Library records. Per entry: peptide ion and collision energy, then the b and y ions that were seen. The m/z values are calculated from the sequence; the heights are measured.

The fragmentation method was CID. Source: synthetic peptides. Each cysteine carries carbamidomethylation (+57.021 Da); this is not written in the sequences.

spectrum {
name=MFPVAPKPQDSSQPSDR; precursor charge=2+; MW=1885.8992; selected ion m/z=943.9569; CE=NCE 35
| m/z (Th) | Relative intensity | ion |
| ----- | ----- | ----- |
| 279.116 | 1 | b2 |
| 290.146 | 1 | y2 |
| 376.169 | 2 | b3 |
| 377.178 | 2 | y3 |
| 446.194 | 1 | y8^2 |
| 474.231 | 8 | y4 |
| 475.237 | 3 | b4 |
| 510.223 | 1 | y9^2 |
| 546.274 | 8 | b5 |
| 556.284 | 1 | b10^2 |
| 558.749 | 5 | y10^2 |
| 602.289 | 1 | y5 |
| 622.797 | 4 | y11^2 |
| 643.316 | 2 | b12^2 |
| 643.327 | 2 | b6 |
| 671.323 | 20 | y12^2 |
| 689.321 | 2 | y6 |
| 706.842 | 16 | y13^2 |
| 707.345 | 16 | b13^2 |
| 755.872 | 1 | b14^2 |
| 756.376 | 1 | y14^2 |
| 771.422 | 3 | b7 |
| 776.353 | 38 | y7 |
| 799.388 | 1 | b15^2 |
| 804.902 | 100 | y15^2 |
| 856.901 | 1 | b16^2 |
| 868.475 | 2 | b8 |
| 878.437 | 7 | y16^2 |
| 891.380 | 4 | y8 |
| 996.534 | 1 | b9 |
| 1019.439 | 1 | y9 |
| 1111.560 | 17 | b10 |
| 1116.492 | 41 | y10 |
| 1198.593 | 1 | b11 |
| 1244.587 | 3 | y11 |
| 1285.625 | 1 | b12 |
| 1341.639 | 62 | y12 |
| 1412.676 | 10 | y13 |
| 1413.683 | 14 | b13 |
| 1510.736 | 1 | b14 |
| 1511.745 | 2 | y14 |
| 1597.768 | 1 | b15 |
| 1608.798 | 3 | y15 |
| 1712.795 | 5 | b16 |
}

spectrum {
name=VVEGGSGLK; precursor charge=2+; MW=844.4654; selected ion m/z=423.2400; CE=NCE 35
| m/z (Th) | Relative intensity | ion |
| ----- | ----- | ----- |
| 147.113 | 1 | y1 |
| 199.144 | 31 | b2 |
| 260.197 | 1 | y2 |
| 317.218 | 1 | y3 |
| 324.172 | 1 | y7^2 |
| 328.187 | 6 | b3 |
| 373.706 | 2 | y8^2 |
| 385.208 | 1 | b4 |
| 404.250 | 1 | y4 |
| 442.230 | 1 | b5 |
| 461.272 | 2 | y5 |
| 518.293 | 16 | y6 |
| 529.262 | 1 | b6 |
| 647.336 | 100 | y7 |
| 699.367 | 1 | b8 |
| 746.404 | 4 | y8 |
}

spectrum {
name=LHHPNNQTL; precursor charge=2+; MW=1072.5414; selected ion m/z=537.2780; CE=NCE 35
| m/z (Th) | Relative intensity | ion |
| ----- | ----- | ----- |
| 233.150 | 9 | y2 |
| 243.135 | 1 | b4^2 |
| 251.150 | 14 | b2 |
| 300.156 | 1 | b5^2 |
| 357.178 | 2 | b6^2 |
| 361.208 | 1 | y3 |
| 388.209 | 21 | b3 |
| 412.206 | 1 | y7^2 |
| 421.207 | 24 | b7^2 |
| 471.731 | 100 | b8^2 |
| 475.251 | 2 | y4 |
| 480.736 | 8 | y8^2 |
| 485.262 | 1 | b4 |
| 589.294 | 1 | y5 |
| 599.305 | 5 | b5 |
| 686.347 | 18 | y6 |
| 713.348 | 6 | b6 |
| 823.406 | 9 | y7 |
| 841.406 | 19 | b7 |
| 942.454 | 1 | b8 |
| 960.465 | 1 | y8 |
}

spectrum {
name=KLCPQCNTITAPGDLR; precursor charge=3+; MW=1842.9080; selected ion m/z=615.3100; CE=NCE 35
| m/z (Th) | Relative intensity | ion |
| ----- | ----- | ----- |
| 175.119 | 1 | y1 |
| 242.186 | 2 | b2 |
| 279.156 | 11 | y5^2 |
| 288.203 | 14 | y2 |
| 314.674 | 2 | y6^2 |
| 365.198 | 3 | y7^2 |
| 394.183 | 1 | b6^2 |
| 402.217 | 14 | b3 |
| 403.230 | 3 | y3 |
| 421.740 | 4 | y8^2 |
| 451.205 | 1 | b7^2 |
| 460.251 | 3 | y4 |
| 472.264 | 2 | y9^2 |
| 499.270 | 2 | b4 |
| 501.728 | 24 | b8^2 |
| 529.285 | 3 | y10^2 |
| 557.304 | 76 | y5 |
| 558.270 | 85 | b9^2 |
| 608.794 | 3 | b10^2 |
| 627.328 | 4 | b5 |
| 628.341 | 19 | y6 |
| 644.313 | 58 | b11^2 |
| 673.330 | 1 | y12^2 |
| 692.839 | 1 | b12^2 |
| 721.856 | 13 | y13^2 |
| 729.389 | 100 | y7 |
| 778.863 | 3 | b14^2 |
| 787.359 | 3 | b6 |
| 801.872 | 2 | y14^2 |
| 835.405 | 1 | b15^2 |
| 842.473 | 10 | y8 |
| 858.414 | 1 | y15^2 |
| 901.402 | 2 | b7 |
| 943.521 | 2 | y9 |
| 1002.450 | 6 | b8 |
| 1057.564 | 1 | y10 |
| 1115.534 | 4 | b9 |
| 1216.581 | 1 | b10 |
| 1217.594 | 1 | y11 |
| 1287.618 | 2 | b11 |
}

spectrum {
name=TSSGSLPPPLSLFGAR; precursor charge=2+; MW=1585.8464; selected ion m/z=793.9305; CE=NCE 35
| m/z (Th) | Relative intensity | ion |
| ----- | ----- | ----- |
| 246.156 | 1 | y2 |
| 276.119 | 1 | b3 |
| 303.178 | 1 | y3 |
| 333.140 | 1 | b4 |
| 420.173 | 1 | b5 |
| 430.753 | 1 | y8^2 |
| 450.246 | 1 | y4 |
| 479.279 | 7 | y9^2 |
| 527.806 | 11 | y10^2 |
| 533.257 | 11 | b6 |
| 563.330 | 1 | y5 |
| 584.348 | 1 | y11^2 |
| 627.864 | 1 | y12^2 |
| 630.309 | 1 | b7 |
| 650.362 | 1 | y6 |
| 656.375 | 1 | y13^2 |
| 699.891 | 2 | y14^2 |
| 727.362 | 1 | b8 |
| 743.407 | 1 | y15^2 |
| 763.446 | 1 | y7 |
| 824.415 | 1 | b9 |
| 860.499 | 1 | y8 |
| 937.499 | 1 | b10 |
| 957.552 | 5 | y9 |
| 1024.531 | 1 | b11 |
| 1054.604 | 100 | y10 |
| 1137.615 | 1 | b12 |
| 1167.688 | 3 | y11 |
| 1254.720 | 1 | y12 |
| 1284.683 | 1 | b13 |
| 1311.742 | 1 | y13 |
| 1341.705 | 1 | b14 |
| 1398.774 | 1 | y14 |
| 1412.742 | 1 | b15 |
}

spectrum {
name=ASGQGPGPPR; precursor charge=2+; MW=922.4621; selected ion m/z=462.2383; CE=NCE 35
| m/z (Th) | Relative intensity | ion |
| ----- | ----- | ----- |
| 159.076 | 10 | b2 |
| 175.119 | 13 | y1 |
| 216.098 | 3 | b3 |
| 262.153 | 20 | y5^2 |
| 272.172 | 10 | y2 |
| 344.156 | 33 | b4 |
| 354.693 | 14 | y7^2 |
| 369.224 | 39 | y3 |
| 383.204 | 47 | y8^2 |
| 401.178 | 20 | b5 |
| 426.246 | 16 | y4 |
| 426.720 | 49 | y9^2 |
| 498.231 | 7 | b6 |
| 523.299 | 82 | y5 |
| 555.252 | 10 | b7 |
| 580.320 | 100 | y6 |
| 652.305 | 2 | b8 |
| 708.379 | 5 | y7 |
| 749.358 | 5 | b9 |
| 765.400 | 15 | y8 |
| 852.432 | 1 | y9 |
}

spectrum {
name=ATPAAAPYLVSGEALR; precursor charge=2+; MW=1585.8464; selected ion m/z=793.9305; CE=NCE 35
| m/z (Th) | Relative intensity | ion |
| ----- | ----- | ----- |
| 270.145 | 1 | b3 |
| 288.203 | 1 | y2 |
| 341.182 | 1 | b4 |
| 359.240 | 1 | y3 |
| 412.219 | 3 | b5 |
| 483.256 | 10 | b6 |
| 488.283 | 1 | y4 |
| 504.280 | 1 | y9^2 |
| 545.304 | 3 | y5 |
| 552.806 | 1 | y10^2 |
| 580.309 | 1 | b7 |
| 588.325 | 1 | y11^2 |
| 623.843 | 1 | y12^2 |
| 632.336 | 5 | y6 |
| 659.362 | 1 | y13^2 |
| 707.888 | 100 | y14^2 |
| 731.405 | 3 | y7 |
| 743.372 | 1 | b8 |
| 758.412 | 1 | y15^2 |
| 844.489 | 1 | y8 |
| 856.456 | 1 | b9 |
| 955.525 | 3 | b10 |
| 1007.552 | 1 | y9 |
| 1042.557 | 2 | b11 |
| 1099.578 | 1 | b12 |
| 1104.605 | 44 | y10 |
| 1175.642 | 12 | y11 |
| 1228.621 | 1 | b13 |
| 1246.679 | 3 | y12 |
| 1299.658 | 1 | b14 |
| 1317.716 | 1 | y13 |
| 1412.742 | 1 | b15 |
| 1414.769 | 1 | y14 |
}

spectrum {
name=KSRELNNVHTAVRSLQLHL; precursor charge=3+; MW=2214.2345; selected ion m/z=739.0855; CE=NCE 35
| m/z (Th) | Relative intensity | ion |
| ----- | ----- | ----- |
| 216.134 | 1 | b2 |
| 251.143 | 4 | b4^2 |
| 269.161 | 7 | y2 |
| 312.197 | 1 | y5^2 |
| 372.235 | 1 | b3 |
| 382.245 | 2 | y3 |
| 421.728 | 1 | b7^2 |
| 471.262 | 3 | b8^2 |
| 483.298 | 1 | y8^2 |
| 501.278 | 1 | b4 |
| 510.303 | 2 | y4 |
| 539.791 | 10 | b9^2 |
| 569.341 | 2 | y10^2 |
| 590.315 | 4 | b10^2 |
| 614.362 | 1 | b5 |
| 623.388 | 1 | y5 |
| 625.834 | 2 | b11^2 |
| 637.870 | 6 | y11^2 |
| 675.368 | 7 | b12^2 |
| 710.420 | 2 | y6 |
| 728.405 | 5 | b6 |
| 744.426 | 1 | y13^2 |
| 753.418 | 3 | b13^2 |
| 801.447 | 1 | y14^2 |
| 842.448 | 2 | b7 |
| 853.476 | 9 | b15^2 |
| 857.989 | 2 | y15^2 |
| 866.521 | 3 | y7 |
| 917.506 | 33 | b16^2 |
| 922.510 | 2 | y16^2 |
| 941.516 | 5 | b8 |
| 965.589 | 12 | y8 |
| 974.048 | 100 | b17^2 |
| 1000.561 | 1 | y17^2 |
| 1036.626 | 4 | y9 |
| 1042.577 | 2 | b18^2 |
| 1078.575 | 1 | b9 |
| 1137.674 | 5 | y10 |
| 1179.623 | 1 | b10 |
| 1250.660 | 1 | b11 |
| 1274.733 | 2 | y11 |
| 1349.728 | 1 | b12 |
| 1373.801 | 1 | y12 |
}

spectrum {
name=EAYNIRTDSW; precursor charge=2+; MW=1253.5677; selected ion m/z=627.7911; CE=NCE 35
| m/z (Th) | Relative intensity | ion |
| ----- | ----- | ----- |
| 201.087 | 3 | b2 |
| 205.097 | 26 | y1 |
| 292.129 | 25 | y2 |
| 332.656 | 1 | y5^2 |
| 364.150 | 2 | b3 |
| 374.193 | 1 | b6^2 |
| 389.198 | 4 | y6^2 |
| 407.156 | 4 | y3 |
| 446.220 | 2 | y7^2 |
| 478.193 | 5 | b4 |
| 482.230 | 1 | b8^2 |
| 508.204 | 20 | y4 |
| 525.746 | 9 | b9^2 |
| 527.751 | 35 | y8^2 |
| 563.270 | 7 | y9^2 |
| 591.277 | 17 | b5 |
| 664.305 | 100 | y5 |
| 747.378 | 13 | b6 |
| 777.389 | 35 | y6 |
| 848.426 | 9 | b7 |
| 891.432 | 24 | y7 |
| 963.453 | 14 | b8 |
| 1050.485 | 25 | b9 |
| 1054.495 | 13 | y8 |
| 1125.532 | 1 | y9 |
}

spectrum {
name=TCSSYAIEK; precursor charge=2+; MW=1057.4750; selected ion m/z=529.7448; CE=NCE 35
| m/z (Th) | Relative intensity | ion |
| ----- | ----- | ----- |
| 262.086 | 24 | b2 |
| 276.155 | 3 | y2 |
| 312.174 | 1 | y5^2 |
| 349.118 | 3 | b3 |
| 355.690 | 1 | y6^2 |
| 389.239 | 2 | y3 |
| 399.206 | 1 | y7^2 |
| 436.150 | 1 | b4 |
| 460.277 | 4 | y4 |
| 479.221 | 12 | y8^2 |
| 599.213 | 1 | b5 |
| 623.340 | 5 | y5 |
| 670.250 | 1 | b6 |
| 710.372 | 14 | y6 |
| 783.334 | 2 | b7 |
| 797.404 | 100 | y7 |
| 912.377 | 1 | b8 |
| 957.435 | 2 | y8 |
}

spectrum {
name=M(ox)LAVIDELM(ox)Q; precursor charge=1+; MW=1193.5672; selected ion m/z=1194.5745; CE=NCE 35
| m/z (Th) | Relative intensity | ion |
| ----- | ----- | ----- |
| 332.164 | 1 | b3 |
| 407.196 | 9 | y3 |
| 431.232 | 12 | b4 |
| 536.238 | 7 | y4 |
| 544.316 | 22 | b5 |
| 651.265 | 35 | y5 |
| 659.343 | 21 | b6 |
| 764.349 | 49 | y6 |
| 788.386 | 91 | b7 |
| 863.418 | 28 | y7 |
| 901.470 | 83 | b8 |
| 934.455 | 24 | y8 |
| 1047.539 | 5 | y9 |
| 1048.505 | 100 | b9 |
}

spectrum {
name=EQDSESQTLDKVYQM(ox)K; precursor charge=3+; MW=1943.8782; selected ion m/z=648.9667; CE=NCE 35
| m/z (Th) | Relative intensity | ion |
| ----- | ----- | ----- |
| 258.108 | 2 | b2 |
| 293.139 | 1 | y4^2 |
| 294.148 | 2 | y2 |
| 342.673 | 1 | y5^2 |
| 373.135 | 1 | b3 |
| 406.720 | 7 | y6^2 |
| 422.207 | 3 | y3 |
| 460.167 | 1 | b4 |
| 464.234 | 6 | y7^2 |
| 520.776 | 4 | y8^2 |
| 571.300 | 16 | y9^2 |
| 585.270 | 23 | y4 |
| 589.210 | 1 | b5 |
| 631.281 | 27 | b11^2 |
| 635.329 | 10 | y10^2 |
| 676.242 | 1 | b6 |
| 678.845 | 100 | y11^2 |
| 680.815 | 3 | b12^2 |
| 684.339 | 3 | y5 |
| 743.366 | 30 | y12^2 |
| 762.347 | 1 | b13^2 |
| 786.882 | 38 | y13^2 |
| 812.433 | 3 | y6 |
| 844.396 | 77 | y14^2 |
| 899.894 | 2 | b15^2 |
| 905.348 | 1 | b8 |
| 908.425 | 2 | y15^2 |
| 927.460 | 1 | y7 |
| 1018.432 | 1 | b9 |
| 1040.544 | 1 | y8 |
| 1133.459 | 1 | b10 |
| 1141.592 | 1 | y9 |
| 1269.651 | 1 | y10 |
}